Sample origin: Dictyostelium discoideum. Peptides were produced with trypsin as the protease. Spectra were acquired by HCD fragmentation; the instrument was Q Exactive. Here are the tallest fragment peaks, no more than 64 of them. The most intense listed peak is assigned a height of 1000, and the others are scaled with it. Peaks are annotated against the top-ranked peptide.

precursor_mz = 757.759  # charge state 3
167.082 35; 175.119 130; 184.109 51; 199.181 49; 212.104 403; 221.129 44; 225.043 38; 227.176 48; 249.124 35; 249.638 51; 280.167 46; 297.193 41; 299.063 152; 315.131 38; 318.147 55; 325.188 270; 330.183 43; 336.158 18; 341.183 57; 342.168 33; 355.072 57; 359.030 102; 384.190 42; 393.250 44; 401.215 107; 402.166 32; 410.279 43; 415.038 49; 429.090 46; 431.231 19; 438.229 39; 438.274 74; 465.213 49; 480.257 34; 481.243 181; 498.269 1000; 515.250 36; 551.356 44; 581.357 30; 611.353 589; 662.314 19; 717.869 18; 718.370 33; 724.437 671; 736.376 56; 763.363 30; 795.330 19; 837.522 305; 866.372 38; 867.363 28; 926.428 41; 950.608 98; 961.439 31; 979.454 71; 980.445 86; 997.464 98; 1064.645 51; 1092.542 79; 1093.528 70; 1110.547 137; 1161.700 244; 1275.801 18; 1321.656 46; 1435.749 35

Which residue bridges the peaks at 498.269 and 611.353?
The separation is 113.084, consistent with leucine or isoleucine (L/I) at residue mass 113.084.

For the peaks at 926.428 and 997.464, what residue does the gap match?
Observed 71.036, residue mass 71.037, matched to alanine (A).

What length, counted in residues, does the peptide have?
It has 20 residues.

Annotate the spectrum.
175.119 y1; 401.215 y3; 498.269 y4; 249.638 y4²⁺; 611.353 y5; 724.437 y6; 837.522 y7; 950.608 y8; 1064.645 y9; 1161.700 y10; 581.357 y10²⁺; 926.428 b8; 997.464 b9; 1110.547 b10; 1321.656 b12; 384.190 y3-NH3; 480.257 y4-H2O; 481.243 y4-NH3; 330.183 b3-H2O; 431.231 b4-H2O; 979.454 b9-H2O; 980.445 b9-NH3; 1092.542 b10-H2O; 1093.528 b10-NH3; 184.109 internal-PN-CO; 199.181 internal-LL-CO; 212.104 internal-PN; 221.129 internal-FT-CO; 227.176 internal-LL; 249.124 internal-FT; 315.131 internal-NEA; 318.147 internal-SFT-H2O; 325.188 internal-LPN; 336.158 internal-SFT; 402.166 internal-SNEA; 438.274 internal-LPNL; 551.356 internal-PNLLI

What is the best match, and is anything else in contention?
{"ISFTFSNEALPNLLILPPER": "99%"}

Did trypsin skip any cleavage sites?
Count: 0.